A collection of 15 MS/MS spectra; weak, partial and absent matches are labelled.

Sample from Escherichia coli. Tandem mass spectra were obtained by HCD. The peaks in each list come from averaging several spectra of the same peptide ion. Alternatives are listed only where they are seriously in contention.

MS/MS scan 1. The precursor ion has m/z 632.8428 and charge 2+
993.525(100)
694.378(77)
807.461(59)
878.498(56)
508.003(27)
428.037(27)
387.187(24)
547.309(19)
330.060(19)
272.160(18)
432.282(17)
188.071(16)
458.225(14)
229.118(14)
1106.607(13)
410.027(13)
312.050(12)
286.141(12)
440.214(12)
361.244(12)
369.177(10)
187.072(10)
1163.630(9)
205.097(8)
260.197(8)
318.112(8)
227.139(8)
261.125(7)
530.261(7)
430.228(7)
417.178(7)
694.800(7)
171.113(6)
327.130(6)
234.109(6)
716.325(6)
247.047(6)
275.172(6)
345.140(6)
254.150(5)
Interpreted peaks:
y2	260.197
y3	361.244
y4	432.282
y5	547.309
y6	694.378
y7	807.461
y8	878.498
y9	993.525
y10	1106.607
y11	1163.630
b3	272.160
b4	387.187
b5	458.225
b3-H2O	254.150
b4-H2O	369.177
b5-H2O	440.214
a5	430.228
internal GL	171.113
internal DA	187.072
internal LD	229.118
internal GLD	286.141
Best candidate: TGLDALFDATIK, 0.99

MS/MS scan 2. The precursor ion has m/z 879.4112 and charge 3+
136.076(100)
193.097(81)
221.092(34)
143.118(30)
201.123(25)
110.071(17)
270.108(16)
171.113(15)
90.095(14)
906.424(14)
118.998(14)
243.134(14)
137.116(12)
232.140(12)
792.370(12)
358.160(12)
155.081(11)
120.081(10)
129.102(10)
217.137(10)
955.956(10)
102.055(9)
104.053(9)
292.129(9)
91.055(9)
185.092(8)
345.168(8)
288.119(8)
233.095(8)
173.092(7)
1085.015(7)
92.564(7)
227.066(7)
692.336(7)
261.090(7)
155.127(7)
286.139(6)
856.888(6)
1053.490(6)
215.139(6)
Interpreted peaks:
y2	232.140
y6	692.336
y14(2+)	792.370
y15(2+)	856.888
y16(2+)	906.424
y17(2+)	955.956
b12	1053.490
E immonium	102.055
M immonium	104.053
H immonium	110.071
F immonium	120.081
Best candidate: TGSAGGTGHVVEFCGEAIRDLSMEGR, 0.60 or something else, 0.40

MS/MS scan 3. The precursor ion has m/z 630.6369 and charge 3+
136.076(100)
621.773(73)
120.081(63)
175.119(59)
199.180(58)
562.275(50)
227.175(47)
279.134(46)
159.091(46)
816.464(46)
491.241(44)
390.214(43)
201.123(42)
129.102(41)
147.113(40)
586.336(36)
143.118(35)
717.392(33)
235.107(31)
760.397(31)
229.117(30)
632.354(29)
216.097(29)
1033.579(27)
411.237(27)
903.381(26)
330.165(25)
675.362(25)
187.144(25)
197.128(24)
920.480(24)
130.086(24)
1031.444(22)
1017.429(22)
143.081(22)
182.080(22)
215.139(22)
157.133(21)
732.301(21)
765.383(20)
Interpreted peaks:
y1	147.113
y3	390.214
y7	760.397
b7	903.381
b8	1031.444
y1-H2O	129.102
y1-NH3	130.086
b10-NH3(2+)	621.773
W immonium	159.091
Best candidate: STWRPC[Carbamidomethyl]DQVEAAVGWK, 0.90

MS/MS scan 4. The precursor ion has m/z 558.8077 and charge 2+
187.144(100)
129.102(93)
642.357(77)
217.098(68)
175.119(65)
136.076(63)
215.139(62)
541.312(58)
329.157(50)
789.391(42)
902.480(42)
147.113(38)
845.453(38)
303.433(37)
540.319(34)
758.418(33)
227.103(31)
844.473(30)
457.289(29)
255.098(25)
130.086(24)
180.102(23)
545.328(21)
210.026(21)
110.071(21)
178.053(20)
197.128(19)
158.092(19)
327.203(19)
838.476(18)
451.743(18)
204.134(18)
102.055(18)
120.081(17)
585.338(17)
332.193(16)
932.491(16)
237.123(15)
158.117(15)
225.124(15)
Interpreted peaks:
y1	147.113
y2	204.134
y3	332.193
y6	585.338
y7	642.357
y8	789.391
y9	902.480
y9(2+)	451.743
b2	215.139
y1-H2O	129.102
y1-NH3	130.086
y9-CH4SO	838.476
b2-H2O	197.128
a2	187.144
Best candidate: TIIM[Oxidation]GPGVQGK, 0.99

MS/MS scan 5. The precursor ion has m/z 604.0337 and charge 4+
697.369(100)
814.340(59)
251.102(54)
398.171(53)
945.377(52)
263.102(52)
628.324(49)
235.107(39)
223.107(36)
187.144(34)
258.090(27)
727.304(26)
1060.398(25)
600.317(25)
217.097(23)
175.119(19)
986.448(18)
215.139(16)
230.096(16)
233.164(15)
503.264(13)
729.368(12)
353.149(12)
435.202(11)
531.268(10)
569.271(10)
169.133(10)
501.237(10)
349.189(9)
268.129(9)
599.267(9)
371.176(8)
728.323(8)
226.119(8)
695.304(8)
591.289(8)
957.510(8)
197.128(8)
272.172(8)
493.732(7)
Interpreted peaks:
y1	175.119
y2	272.172
y4	531.268
y5	628.324
y6	729.368
y8	986.448
y8(2+)	493.732
b2	215.139
b2-H2O	197.128
a2	187.144
Best candidate: TITPC[Carbamidomethyl]ISSPC[Carbamidomethyl]APAAPC[Carbamidomethyl]TPC[Carbamidomethyl]VPR, 0.90

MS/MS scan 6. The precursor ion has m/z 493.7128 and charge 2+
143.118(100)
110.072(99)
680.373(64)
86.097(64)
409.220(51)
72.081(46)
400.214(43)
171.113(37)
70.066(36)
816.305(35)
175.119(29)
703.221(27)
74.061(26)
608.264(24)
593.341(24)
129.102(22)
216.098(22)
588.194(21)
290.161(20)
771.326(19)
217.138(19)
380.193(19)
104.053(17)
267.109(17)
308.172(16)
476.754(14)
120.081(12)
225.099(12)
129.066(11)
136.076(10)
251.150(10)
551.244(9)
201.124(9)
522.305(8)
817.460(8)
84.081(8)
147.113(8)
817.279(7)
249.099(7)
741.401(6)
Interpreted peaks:
y1	175.119
y4	551.244
y5	608.264
y6	771.326
b2	216.098
a1	74.061
M immonium	104.053
Y immonium	136.076
Best candidate: TNYGMNMR, 0.99

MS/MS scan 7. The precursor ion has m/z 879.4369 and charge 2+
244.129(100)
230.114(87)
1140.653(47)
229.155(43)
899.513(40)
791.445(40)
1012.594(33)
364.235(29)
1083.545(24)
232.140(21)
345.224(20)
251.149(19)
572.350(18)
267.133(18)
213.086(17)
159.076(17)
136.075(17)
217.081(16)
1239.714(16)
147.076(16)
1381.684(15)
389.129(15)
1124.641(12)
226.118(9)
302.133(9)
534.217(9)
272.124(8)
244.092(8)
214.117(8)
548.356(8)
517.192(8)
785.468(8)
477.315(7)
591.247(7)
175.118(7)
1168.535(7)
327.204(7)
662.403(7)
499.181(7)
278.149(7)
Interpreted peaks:
y1	175.118
y2	232.140
y3	345.224
y5	572.350
b2	217.081
b4	389.129
b5	517.192
b5-H2O	499.181
Best candidate: TDGDQVQIN[Deamidated]N[Deamidated]VNILGR, 0.75 or TDGDQVQ[Deamidated]IN[Deamidated]NVNILGR, 0.05 or something else, 0.20

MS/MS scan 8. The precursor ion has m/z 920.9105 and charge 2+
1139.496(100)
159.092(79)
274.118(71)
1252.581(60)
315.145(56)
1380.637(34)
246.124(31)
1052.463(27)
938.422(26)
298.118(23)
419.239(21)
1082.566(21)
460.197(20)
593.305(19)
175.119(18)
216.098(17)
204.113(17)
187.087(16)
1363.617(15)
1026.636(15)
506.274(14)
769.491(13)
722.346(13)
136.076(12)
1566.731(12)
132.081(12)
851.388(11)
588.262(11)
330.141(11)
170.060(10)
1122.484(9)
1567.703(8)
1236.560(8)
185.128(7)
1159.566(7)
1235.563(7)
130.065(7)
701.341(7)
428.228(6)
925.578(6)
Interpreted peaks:
y1	175.119
y3	419.239
y4	506.274
y5	593.305
y6	722.346
y7	851.388
y8	938.422
y9	1052.463
y10	1139.496
y11	1252.581
y13	1567.703
b2	274.118
b3	460.197
y11-NH3	1235.563
y12-H2O	1363.617
a2	246.124
W immonium	159.092
y11-NH3 M+1	1236.560
Best candidate: SWWQ[Deamidated]LSNSEESSPFR, 0.90 or SWWQLSN[Deamidated]SEESSPFR, 0.05

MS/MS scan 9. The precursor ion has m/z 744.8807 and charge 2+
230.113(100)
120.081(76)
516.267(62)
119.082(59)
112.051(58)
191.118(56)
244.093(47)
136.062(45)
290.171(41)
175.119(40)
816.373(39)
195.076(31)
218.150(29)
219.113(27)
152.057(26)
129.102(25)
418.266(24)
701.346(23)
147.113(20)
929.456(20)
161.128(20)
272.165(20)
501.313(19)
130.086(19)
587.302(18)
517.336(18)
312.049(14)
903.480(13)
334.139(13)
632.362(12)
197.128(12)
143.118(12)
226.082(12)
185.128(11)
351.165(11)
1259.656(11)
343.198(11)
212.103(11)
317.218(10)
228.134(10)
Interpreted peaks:
y1	147.113
y2	218.150
y3	317.218
y4	418.266
y5	517.336
y6	632.362
y9	903.480
y12	1259.656
b2	230.113
b3	343.198
y1-H2O	129.102
y1-NH3	130.086
b2-H2O	212.103
internal TVA	272.165
Best candidate: TQLNEAEAN[Deamidated]VTVAK, 0.99

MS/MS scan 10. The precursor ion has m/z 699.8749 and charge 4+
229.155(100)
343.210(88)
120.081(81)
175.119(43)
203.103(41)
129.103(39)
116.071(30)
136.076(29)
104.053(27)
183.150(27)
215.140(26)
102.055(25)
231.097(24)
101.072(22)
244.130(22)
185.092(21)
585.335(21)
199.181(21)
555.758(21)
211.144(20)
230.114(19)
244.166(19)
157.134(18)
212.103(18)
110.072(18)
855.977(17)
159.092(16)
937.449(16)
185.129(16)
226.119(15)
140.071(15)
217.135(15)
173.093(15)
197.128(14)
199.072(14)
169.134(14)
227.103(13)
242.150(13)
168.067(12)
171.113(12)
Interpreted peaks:
y1	175.119
y3	343.210
y15(2+)	855.977
b2	231.097
a2	203.103
E immonium	102.055
F immonium	120.081
Best candidate: TENELEEIKVELIDRFGLLPDPAR, 0.60 or something else, 0.40

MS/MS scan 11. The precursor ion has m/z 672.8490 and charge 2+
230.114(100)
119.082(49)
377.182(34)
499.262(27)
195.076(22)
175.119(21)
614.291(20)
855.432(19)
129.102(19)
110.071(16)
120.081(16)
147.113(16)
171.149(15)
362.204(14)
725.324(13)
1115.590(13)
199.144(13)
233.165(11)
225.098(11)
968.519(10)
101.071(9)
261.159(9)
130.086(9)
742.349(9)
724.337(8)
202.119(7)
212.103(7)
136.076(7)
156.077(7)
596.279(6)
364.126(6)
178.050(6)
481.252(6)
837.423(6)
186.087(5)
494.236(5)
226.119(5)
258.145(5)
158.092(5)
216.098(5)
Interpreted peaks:
y1	147.113
y3	362.204
y4	499.262
y5	614.291
y6	742.349
y7	855.432
y8	968.519
y9	1115.590
b2	230.114
b3	377.182
y1-H2O	129.102
y1-NH3	130.086
y2-NH3	258.145
y4-H2O	481.252
y5-H2O	596.279
y6-H2O	724.337
y6-NH3	725.324
y7-H2O	837.423
b2-H2O	212.103
a2	202.119
internal SQ	216.098
internal HS	225.098
internal FI-CO	233.165
internal FI	261.159
internal IQN[Deamidated]H	494.236
Q immonium	101.071
H immonium	110.071
F immonium	120.081
Best candidate: TQFIIQN[Deamidated]HSQK, 0.99

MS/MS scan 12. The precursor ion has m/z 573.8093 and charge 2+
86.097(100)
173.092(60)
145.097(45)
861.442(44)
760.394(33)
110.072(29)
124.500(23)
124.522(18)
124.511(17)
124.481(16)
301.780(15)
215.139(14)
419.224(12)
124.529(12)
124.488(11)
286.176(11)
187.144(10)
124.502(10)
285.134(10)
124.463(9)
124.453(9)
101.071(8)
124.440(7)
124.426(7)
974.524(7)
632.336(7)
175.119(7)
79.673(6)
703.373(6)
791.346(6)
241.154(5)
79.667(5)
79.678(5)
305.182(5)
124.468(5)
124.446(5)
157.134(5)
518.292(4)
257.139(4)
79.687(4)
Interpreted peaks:
y3	305.182
y4	419.224
y5	518.292
y6	632.336
y7	703.373
y8	760.394
y9	861.442
y10	974.524
b2	173.092
b3	286.176
a2	145.097
internal IT-CO	187.144
internal IT	215.139
L/I immonium	86.097
Best candidate: TAITGANVNSAK, 0.99

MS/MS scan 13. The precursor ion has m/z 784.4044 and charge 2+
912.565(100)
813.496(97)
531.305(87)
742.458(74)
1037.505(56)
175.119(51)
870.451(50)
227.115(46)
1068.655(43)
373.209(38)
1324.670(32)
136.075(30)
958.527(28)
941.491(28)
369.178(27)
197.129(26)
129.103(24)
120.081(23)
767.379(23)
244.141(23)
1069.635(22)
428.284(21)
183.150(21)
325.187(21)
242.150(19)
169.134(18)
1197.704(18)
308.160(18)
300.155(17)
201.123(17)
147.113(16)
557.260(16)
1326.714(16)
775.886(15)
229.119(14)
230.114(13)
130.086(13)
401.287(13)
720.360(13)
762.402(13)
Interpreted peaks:
y1	175.119
y4	531.305
y11	1324.670
b2	244.141
b9	1037.505
b2-NH3	227.115
prec-NH3(2+)	775.886
F immonium	120.081
Y immonium	136.075
Best candidate: SRPVYATFDWGIR, 0.90

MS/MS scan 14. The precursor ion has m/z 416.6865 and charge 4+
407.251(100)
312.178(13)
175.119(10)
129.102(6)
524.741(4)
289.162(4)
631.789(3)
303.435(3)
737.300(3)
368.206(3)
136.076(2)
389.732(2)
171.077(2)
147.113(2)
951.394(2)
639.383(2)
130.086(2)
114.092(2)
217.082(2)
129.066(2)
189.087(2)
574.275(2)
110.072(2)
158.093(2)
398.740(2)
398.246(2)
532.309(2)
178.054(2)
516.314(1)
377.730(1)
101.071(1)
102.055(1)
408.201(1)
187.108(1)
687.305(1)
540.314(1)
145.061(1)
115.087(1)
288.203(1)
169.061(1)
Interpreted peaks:
y1	175.119
y2	312.178
y8(2+)	524.741
y9(2+)	574.275
y10(2+)	631.789
b2	217.082
y1-NH3	158.093
y11-NH3(2+)	687.305
a2	189.087
Q immonium	101.071
H immonium	110.072
Y immonium	136.076
Best candidate: TN[Deamidated]GQDVNMRGYDHR, 0.90

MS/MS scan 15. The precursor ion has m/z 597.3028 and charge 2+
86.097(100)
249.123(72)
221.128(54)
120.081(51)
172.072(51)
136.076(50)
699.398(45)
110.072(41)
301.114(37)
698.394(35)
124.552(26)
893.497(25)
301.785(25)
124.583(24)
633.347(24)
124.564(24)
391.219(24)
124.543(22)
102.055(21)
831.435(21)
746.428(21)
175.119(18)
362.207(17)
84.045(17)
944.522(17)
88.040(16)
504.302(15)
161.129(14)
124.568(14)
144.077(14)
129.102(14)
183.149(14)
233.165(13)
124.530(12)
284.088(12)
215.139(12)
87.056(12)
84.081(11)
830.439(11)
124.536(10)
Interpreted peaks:
y1	175.119
L/I immonium	86.097
D immonium	88.040
Y immonium	136.076
Best candidate: TGYPIVDAAMR, 0.60 or something else, 0.40